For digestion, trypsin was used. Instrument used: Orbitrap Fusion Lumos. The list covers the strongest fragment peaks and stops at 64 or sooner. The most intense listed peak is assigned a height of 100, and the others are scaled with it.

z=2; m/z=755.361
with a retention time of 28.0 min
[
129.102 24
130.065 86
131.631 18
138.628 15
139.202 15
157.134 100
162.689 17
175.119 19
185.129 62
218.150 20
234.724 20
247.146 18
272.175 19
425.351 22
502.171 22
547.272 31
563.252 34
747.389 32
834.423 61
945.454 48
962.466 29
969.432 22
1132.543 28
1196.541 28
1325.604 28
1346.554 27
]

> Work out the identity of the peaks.
218.150 -> y2 +AK, 547.272 -> y5 +EAE, 747.389 -> y7 +SL, 834.423 -> y8 +S, 962.466 -> y9 +Q, 1196.541 -> y11 +SM[Oxidation], 1325.604 -> y12 +E, 185.129 -> b2 +AI, 129.102 -> y1-H2O, 945.454 -> y9-NH3, 1132.543 -> y11-CH4SO, 157.134 -> a2

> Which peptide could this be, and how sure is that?
AIESM[Oxidation]QSSLEAEAK, high

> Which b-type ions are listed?
b2.

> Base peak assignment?
mz=157.134; ion=a2; description=the first 2 residues (AI), charge 1+, minus CO

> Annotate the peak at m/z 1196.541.
m/z 1196.541 represents y11, namely the last 11 residues (SMQSSLEAEAK), charge 1+.